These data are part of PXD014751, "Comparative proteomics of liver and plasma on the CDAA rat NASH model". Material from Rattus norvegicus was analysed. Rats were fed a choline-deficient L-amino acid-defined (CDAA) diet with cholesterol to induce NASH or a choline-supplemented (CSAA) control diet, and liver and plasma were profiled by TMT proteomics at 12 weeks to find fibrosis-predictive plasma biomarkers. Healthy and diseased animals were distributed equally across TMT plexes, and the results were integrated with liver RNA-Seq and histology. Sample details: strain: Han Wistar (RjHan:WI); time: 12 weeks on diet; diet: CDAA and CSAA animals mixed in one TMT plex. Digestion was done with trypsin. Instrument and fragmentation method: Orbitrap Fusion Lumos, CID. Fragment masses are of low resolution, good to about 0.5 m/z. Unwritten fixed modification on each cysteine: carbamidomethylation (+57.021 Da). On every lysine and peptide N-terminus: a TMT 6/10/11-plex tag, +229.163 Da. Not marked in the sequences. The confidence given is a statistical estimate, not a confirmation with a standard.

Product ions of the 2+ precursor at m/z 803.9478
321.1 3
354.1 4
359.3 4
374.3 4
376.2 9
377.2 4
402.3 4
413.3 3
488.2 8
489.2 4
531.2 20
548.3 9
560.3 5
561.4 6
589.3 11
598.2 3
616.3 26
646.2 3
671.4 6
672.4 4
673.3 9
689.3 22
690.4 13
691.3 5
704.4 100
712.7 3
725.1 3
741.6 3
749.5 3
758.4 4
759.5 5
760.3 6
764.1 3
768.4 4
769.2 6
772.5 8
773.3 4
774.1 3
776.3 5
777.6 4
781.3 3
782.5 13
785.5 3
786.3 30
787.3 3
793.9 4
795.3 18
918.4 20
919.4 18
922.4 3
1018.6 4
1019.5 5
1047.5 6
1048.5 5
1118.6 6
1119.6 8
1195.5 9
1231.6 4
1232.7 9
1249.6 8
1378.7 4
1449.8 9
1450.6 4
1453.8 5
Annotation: {"y1": 376.2, "y3": 560.3, "a3": 561.4, "b3": 589.3, "y4-H2O": 671.4, "b4-NH3": 673.3, "y4": 689.3, "b5-H2O": 785.5, "b6": 918.4, "y7": 1018.6, "a7": 1019.5, "b7": 1047.5, "b7 M+1": 1048.5, "b8": 1118.6}
First choice: ETETLDEAIK (98%)
Formula: C64[13C]8H121N13[15N]2O25
Monoisotopic mass: 1605.8867 Da
Matched intensity: 21%
Taxon: Rattus norvegicus
Cleavage: one end was not made by the enzyme